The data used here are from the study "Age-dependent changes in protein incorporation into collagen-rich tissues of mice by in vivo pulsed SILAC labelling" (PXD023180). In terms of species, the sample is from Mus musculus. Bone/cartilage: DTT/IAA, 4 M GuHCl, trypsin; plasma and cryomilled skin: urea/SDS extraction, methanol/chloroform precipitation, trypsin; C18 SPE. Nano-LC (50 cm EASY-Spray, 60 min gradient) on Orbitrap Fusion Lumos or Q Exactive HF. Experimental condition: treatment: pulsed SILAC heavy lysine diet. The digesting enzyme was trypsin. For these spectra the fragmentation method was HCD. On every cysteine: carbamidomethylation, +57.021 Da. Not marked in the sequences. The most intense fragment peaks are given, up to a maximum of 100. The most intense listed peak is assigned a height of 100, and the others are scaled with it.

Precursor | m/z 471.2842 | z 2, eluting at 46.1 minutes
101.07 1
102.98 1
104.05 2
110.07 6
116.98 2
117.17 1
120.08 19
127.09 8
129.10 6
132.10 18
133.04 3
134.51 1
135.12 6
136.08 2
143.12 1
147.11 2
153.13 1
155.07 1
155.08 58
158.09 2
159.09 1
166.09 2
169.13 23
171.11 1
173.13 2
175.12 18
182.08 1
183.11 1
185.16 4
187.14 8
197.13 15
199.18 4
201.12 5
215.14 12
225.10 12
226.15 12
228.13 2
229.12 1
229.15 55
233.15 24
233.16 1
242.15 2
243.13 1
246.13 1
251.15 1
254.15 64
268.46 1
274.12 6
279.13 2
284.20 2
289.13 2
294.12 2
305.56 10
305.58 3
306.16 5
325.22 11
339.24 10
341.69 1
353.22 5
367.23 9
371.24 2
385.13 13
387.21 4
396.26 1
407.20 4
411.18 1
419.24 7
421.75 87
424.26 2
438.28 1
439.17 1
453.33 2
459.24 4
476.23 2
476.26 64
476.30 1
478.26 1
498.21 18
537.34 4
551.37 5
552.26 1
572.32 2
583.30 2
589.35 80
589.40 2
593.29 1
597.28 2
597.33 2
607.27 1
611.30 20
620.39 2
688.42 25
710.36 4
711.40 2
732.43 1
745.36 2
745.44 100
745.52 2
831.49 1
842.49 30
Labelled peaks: {"175.12": "y1 +R", "306.16": "y2 +M", "419.24": "y3 +L", "476.26": "y4 +G", "589.35": "y5 +I", "688.42": "y6 +V", "745.44": "y7 +G", "842.49": "y8 +P", "421.75": "y8(2+)", "197.13": "b2 +VP", "254.15": "b3 +G", "353.22": "b4 +V", "158.09": "y1-NH3", "289.13": "y2-NH3", "459.24": "y4-NH3", "572.32": "y5-NH3", "169.13": "a2", "226.15": "a3", "325.22": "a4", "127.09": "PG-CO internal", "143.12": "IG-CO internal", "155.08": "PG internal", "171.11": "IG internal", "284.20": "IGL internal", "367.23": "PGVI internal", "424.26": "PGVIG internal", "537.34": "PGVIGL internal", "104.05": "immonium M"}
Best candidate: VPGVIGLMR (99%)
Modifications: none
Chemical formula: C42H76N12O10S
Calculated monoisotopic mass: 940.5528 Da
Intensity explained: 65%
Bonds covered: 8 of 8
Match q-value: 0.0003
Organism: Mus musculus
Peptide ends: one end was not made by the enzyme
Residues the ladder does not order: none